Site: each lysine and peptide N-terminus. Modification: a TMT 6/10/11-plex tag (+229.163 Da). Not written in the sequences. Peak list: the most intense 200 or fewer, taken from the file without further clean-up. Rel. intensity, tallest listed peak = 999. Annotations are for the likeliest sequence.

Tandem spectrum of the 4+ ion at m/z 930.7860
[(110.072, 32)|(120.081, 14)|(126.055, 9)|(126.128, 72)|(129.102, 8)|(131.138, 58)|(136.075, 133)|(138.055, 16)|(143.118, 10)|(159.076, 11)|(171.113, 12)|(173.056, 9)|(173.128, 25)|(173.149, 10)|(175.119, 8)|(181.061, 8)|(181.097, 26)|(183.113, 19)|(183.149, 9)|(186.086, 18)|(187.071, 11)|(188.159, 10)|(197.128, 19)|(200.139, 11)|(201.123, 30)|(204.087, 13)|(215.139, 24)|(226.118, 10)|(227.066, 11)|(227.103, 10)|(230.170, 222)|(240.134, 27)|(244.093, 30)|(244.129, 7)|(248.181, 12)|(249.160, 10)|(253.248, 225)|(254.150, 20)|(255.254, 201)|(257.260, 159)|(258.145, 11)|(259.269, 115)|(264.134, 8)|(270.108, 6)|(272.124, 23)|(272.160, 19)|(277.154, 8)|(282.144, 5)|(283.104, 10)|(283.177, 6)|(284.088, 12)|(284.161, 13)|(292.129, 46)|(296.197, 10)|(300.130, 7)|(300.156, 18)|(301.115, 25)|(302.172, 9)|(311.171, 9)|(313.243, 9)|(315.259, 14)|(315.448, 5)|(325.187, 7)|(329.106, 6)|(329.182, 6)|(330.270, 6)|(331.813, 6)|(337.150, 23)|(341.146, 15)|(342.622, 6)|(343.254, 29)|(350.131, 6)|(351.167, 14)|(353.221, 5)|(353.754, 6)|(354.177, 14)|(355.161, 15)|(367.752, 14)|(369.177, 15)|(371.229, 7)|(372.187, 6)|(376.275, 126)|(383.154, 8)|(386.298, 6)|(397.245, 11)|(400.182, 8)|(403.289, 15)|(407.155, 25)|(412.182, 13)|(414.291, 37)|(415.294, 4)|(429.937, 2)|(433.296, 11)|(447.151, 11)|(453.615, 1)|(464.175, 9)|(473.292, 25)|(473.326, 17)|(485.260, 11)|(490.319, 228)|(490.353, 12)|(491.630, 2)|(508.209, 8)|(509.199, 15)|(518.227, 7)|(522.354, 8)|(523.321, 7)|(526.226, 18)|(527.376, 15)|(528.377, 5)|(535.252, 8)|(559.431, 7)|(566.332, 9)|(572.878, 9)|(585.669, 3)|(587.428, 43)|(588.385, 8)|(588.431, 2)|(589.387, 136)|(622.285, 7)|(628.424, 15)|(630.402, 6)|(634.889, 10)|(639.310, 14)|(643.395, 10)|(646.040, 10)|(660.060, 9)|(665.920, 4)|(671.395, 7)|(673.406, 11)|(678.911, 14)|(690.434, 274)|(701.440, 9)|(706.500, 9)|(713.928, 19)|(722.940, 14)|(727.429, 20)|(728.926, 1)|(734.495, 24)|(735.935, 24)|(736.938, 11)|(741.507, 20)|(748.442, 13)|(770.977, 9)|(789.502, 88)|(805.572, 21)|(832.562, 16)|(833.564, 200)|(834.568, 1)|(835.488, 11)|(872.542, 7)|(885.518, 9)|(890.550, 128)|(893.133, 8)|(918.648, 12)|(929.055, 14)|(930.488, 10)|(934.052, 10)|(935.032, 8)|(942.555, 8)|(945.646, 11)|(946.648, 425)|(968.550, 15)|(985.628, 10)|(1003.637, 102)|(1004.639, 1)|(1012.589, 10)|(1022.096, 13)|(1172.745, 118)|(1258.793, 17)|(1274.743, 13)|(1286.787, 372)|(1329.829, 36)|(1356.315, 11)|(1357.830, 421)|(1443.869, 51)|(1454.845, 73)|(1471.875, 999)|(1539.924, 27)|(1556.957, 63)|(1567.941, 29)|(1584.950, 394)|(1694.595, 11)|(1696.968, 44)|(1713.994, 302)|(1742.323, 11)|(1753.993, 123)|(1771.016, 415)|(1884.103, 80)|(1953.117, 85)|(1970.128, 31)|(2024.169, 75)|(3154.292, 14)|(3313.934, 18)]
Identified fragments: 376.275 = y1; 490.319 = y2; 589.387 = y3; 690.434 = y4; 789.502 = y5; 890.550 = y6; 1003.637 = y7; 1274.743 = y10; 587.428 = b1; 734.495 = b2; 367.752 = b2++; 833.564 = b3; 946.648 = b4; 522.354 = b5++; 1172.745 = b6; 1286.787 = b7; 1357.830 = b8; 1471.875 = b9; 1584.950 = b10; 1713.994 = b11; 1771.016 = b12; 1884.103 = b13; 942.555 = b13++; 473.292 = y2-NH3; 673.406 = y4-NH3; 872.542 = y6-H2O; 985.628 = y7-H2O; 634.889 = b7-H2O++; 1454.845 = b9-NH3; 727.429 = b9-H2O++; 1696.968 = b11-NH3; 1753.993 = b12-NH3; 1953.117 = b14-H2O; 2024.169 = b15-H2O; 1012.589 = b15-H2O++; 559.431 = a1; 706.500 = a2; 805.572 = a3; 918.648 = a4; 1258.793 = a7; 1329.829 = a8; 1443.869 = a9; 1556.957 = a10; 143.118 = internal GI-CO; 159.076 = internal SA; 171.113 = internal GI; 173.056 = internal DG; 173.128 = internal IS-CO; 183.113 = internal IS-H2O; 186.086 = internal NA; 187.071 = internal EG; 197.128 = internal LT-H2O; 201.123 = internal IS; 215.139 = internal LT; 227.103 = internal PE; 240.134 = internal GIS-H2O; 244.093 = internal EN; 249.160 = internal IY-CO; 254.150 = internal ISA-H2O; 258.145 = internal GIS; 264.134 = internal YQ-CO; 272.124 = internal DGV; 272.160 = internal ISA; 277.154 = internal IY; 282.144 = internal IEG-H2O; 284.161 = internal TVT-H2O; 292.129 = internal YQ; 300.130 = internal NAN; 300.156 = internal IEG; 301.115 = internal QDG; 302.172 = internal TVT; 329.182 = internal GISA; 341.146 = internal PEN; 371.229 = internal GVLT; 400.182 = internal QDGV; 407.155 = internal YQD; 412.182 = internal PENA; 464.175 = internal YQDG; 526.226 = internal PENAN; 639.310 = internal PENANI; 120.081 = immonium F; 136.075 = immonium Y; 230.170 = whole tag; 126.128 = tag reporter; 131.138 = tag reporter; 588.431 = b1 isotope; 834.568 = b3 isotope; 1004.639 = y7 isotope
Plausible peptides:
1. KFVLPENANIEGISAIYQDGVLTVTVNK: very high
Modified residues: only the fixed ones
Chemical formula: C161[13C]12H282N37[15N]3O49
Monoisotopic mass: 3719.1118 Da
Precursor error: +0.8 ppm
Share of listed intensity explained: 78%
Bonds covered: 21 of 27
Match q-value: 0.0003
Protein: SHSP domain-containing protein (KIW84_051231, A0A9D4WJP8)
Residues: 113-140
Species: Pisum sativum
Precursor neutral mass: 3719.115 Da
Order not shown by the fragments: S14-Q18, D19-V21

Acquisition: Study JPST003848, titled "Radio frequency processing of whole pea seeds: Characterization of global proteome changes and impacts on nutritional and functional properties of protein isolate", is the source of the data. The sample was taken from Lathyrus oleraceus subsp. oleraceus. Sample conditions: material: seed protein isolate. Proteins were subjected to digestion with trypsin. Data acquired on Q Exactive.